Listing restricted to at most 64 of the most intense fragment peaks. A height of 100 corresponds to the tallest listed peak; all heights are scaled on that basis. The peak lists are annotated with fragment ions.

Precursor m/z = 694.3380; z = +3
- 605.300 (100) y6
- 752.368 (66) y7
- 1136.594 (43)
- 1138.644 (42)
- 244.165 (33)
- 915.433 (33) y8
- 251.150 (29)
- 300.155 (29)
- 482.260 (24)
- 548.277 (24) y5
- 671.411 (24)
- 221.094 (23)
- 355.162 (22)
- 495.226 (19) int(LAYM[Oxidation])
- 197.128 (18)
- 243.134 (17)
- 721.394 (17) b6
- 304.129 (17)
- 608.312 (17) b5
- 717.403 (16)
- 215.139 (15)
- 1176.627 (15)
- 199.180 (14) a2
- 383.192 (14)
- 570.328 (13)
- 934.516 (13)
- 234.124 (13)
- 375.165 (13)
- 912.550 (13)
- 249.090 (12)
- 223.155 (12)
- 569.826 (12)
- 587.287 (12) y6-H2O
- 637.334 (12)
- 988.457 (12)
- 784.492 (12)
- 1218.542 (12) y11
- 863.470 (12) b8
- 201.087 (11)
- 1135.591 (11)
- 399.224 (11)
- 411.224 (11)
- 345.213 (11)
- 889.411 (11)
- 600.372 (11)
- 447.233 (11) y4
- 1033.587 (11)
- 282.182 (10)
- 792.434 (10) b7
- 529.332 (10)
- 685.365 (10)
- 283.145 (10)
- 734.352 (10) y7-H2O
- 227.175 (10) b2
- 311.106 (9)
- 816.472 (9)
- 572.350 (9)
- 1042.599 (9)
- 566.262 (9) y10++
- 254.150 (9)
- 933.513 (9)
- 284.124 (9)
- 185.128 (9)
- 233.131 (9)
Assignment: ILAYM[Oxidation]IAASSEYFGTNTGR
Est. probability: 99%
Theoretical neutral mass: 2079.9935 Da | Mass error: -0.7 ppm | From protein: DUF4136 domain-containing protein (CT1157, Q8KD97) | Residues: 190-208 | Taxon: Chlorobaculum tepidum | Measured neutral mass: 2079.992 Da | Stretches of unproven order: A3-M5, S10-E11, N16-R19

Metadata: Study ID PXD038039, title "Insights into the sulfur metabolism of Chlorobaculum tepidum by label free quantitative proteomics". Sample source (organism): Chlorobaculum tepidum TLS. Sample details: material: whole cell lysate; time: 40 hours post incubation. The protease used was trypsin. Fragmentation | HCD.